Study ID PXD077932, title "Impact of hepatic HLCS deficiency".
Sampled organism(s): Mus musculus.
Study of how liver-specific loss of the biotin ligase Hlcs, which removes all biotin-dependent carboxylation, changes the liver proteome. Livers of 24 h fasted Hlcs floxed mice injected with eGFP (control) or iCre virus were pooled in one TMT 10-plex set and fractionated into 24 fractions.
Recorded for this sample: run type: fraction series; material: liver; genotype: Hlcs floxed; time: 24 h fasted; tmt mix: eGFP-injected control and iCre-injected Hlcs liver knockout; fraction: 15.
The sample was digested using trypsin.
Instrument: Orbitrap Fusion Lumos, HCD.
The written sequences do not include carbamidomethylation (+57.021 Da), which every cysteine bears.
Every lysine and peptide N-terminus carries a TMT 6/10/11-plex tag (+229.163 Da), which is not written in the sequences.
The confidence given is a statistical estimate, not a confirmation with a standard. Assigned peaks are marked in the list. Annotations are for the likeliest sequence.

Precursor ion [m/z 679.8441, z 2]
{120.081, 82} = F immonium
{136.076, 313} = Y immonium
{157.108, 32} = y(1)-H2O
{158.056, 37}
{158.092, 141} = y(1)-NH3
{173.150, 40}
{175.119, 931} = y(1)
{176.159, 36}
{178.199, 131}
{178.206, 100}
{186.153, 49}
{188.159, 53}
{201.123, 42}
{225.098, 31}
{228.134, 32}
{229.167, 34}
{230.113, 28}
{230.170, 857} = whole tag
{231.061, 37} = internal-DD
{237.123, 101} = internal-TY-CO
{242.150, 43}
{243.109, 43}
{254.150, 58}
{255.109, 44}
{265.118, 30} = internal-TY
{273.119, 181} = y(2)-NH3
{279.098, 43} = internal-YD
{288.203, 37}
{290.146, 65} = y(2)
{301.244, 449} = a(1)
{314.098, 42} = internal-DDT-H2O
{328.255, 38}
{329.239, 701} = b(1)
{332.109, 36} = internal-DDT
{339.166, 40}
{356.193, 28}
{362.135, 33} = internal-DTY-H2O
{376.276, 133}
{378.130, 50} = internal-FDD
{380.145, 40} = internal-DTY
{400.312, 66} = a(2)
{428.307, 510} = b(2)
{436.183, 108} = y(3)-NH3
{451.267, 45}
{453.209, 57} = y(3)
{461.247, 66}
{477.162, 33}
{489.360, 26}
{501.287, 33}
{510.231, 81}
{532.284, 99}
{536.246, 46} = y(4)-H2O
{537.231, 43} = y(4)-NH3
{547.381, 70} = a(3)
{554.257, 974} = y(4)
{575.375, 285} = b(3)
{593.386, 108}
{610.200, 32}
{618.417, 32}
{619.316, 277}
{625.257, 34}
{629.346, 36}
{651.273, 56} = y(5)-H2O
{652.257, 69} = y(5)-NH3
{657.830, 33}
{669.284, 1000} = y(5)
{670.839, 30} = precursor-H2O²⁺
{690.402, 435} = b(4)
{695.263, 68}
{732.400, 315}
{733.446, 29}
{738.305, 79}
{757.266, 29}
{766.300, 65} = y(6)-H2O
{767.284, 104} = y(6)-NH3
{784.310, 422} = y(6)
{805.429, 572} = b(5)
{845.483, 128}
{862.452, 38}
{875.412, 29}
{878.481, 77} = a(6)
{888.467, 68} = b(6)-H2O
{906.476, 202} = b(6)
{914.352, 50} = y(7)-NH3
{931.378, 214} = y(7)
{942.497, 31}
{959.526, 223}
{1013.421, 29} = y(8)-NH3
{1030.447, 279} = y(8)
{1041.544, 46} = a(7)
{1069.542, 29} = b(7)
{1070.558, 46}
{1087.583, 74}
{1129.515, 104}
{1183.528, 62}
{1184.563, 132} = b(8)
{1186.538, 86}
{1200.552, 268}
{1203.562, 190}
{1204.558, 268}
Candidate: VVFDDTYDR (confident, 99%)
Molecular formula: C58[13C]4H92N13[15N]O20
Monoisotopic mass: 1357.6717 Da
Bonds covered: 8 of 8
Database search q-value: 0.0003
Order taken from the database: none